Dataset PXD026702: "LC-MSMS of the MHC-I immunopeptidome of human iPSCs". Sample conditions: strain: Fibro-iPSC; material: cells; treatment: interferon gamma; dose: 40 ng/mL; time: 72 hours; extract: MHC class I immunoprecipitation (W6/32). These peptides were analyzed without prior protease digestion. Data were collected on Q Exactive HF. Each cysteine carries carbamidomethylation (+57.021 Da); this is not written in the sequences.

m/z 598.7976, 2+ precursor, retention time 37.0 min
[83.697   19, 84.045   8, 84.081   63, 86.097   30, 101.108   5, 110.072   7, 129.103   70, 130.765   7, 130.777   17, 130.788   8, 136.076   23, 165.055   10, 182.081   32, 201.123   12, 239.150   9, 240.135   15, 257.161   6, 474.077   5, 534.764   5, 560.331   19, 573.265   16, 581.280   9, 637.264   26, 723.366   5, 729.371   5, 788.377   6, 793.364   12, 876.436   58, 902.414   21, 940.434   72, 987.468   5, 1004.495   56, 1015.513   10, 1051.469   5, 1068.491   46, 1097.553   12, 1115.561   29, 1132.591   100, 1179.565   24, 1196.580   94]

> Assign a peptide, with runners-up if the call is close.
KQFRPPM[Oxidation]GGY
Estimated confidence: confident, 99%

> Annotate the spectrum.
182.081 [y1], 637.264 [y6], 793.364 [y7], 940.434 [y8], 1068.491 [y9], 257.161 [b2], 560.331 [b4], 1015.513 [b9], 573.265 [y6-64], 729.371 [y7-64], 876.436 [y8-64], 1004.495 [y9-64], 1051.469 [y9-17], 239.150 [b2-18], 240.135 [b2-17], 101.108 [a1], 1196.580 [p], 84.045 [imm Q-17], 84.081 [imm K-17], 136.076 [imm Y]

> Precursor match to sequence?
The deviation from the calculated m/z of 598.7977 is -0.1 ppm.

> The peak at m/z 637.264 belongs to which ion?
At m/z 637.264 the ion is y6, which denotes the last 6 residues (PPMGGY), charge 1+.